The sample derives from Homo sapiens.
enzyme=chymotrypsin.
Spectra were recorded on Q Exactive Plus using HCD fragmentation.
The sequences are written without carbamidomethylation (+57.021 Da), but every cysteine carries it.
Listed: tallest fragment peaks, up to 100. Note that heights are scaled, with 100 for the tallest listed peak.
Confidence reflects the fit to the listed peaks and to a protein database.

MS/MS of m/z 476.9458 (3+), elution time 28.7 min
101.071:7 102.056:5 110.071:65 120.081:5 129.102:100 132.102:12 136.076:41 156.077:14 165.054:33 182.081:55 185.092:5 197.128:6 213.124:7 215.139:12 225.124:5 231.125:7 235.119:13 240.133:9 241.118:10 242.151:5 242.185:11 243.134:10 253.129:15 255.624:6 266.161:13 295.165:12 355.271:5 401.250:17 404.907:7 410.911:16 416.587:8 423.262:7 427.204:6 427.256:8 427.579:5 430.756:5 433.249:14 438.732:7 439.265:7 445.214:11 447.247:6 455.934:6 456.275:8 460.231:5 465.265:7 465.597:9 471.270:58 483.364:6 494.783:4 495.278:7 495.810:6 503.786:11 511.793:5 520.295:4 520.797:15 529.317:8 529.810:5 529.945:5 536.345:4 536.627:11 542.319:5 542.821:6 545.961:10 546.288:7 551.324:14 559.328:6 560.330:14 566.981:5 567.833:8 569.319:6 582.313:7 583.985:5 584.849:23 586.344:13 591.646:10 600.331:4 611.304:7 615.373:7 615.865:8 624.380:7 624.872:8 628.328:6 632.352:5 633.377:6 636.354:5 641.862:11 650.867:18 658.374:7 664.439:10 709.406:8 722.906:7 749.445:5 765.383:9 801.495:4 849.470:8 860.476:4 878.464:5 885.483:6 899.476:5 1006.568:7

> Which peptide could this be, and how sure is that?
KEIQEHKIKIY 99%

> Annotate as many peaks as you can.
  182.081 y1
  295.165 y2
  423.262 y3
  536.345 y4
  664.439 y5
  801.495 y6
  401.250 y6++
  529.810 y8++
  586.344 y9++
  650.867 y10++
  628.328 b5
  765.383 b6
  447.247 b7++
  1006.568 b8
  503.786 b8++
  567.833 b9++
  624.380 b10++
  520.797 y8-H2O++
  641.862 y10-H2O++
  240.133 b2-H2O
  241.118 b2-NH3
  611.304 b5-NH3
  438.732 b7-NH3++
  494.783 b8-H2O++
  495.278 b8-NH3++
  559.328 b9-NH3++
  615.373 b10-H2O++
  615.865 b10-NH3++
  600.331 a5
  471.270 prec-NH3+++
  215.139 int(EI-CO)
  225.124 int(EI-H2O)
  242.151 int(IQ)
  242.185 int(KI)
  243.134 int(EI)
  266.161 int(HK)
  355.271 int(IKI)
  483.364 int(KIKI)
  101.071 Imm-Q
  102.056 Imm-E
  110.071 Imm-H
  136.076 Imm-Y

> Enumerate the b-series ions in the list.
b5, b6, b7, b8, b9 and b10.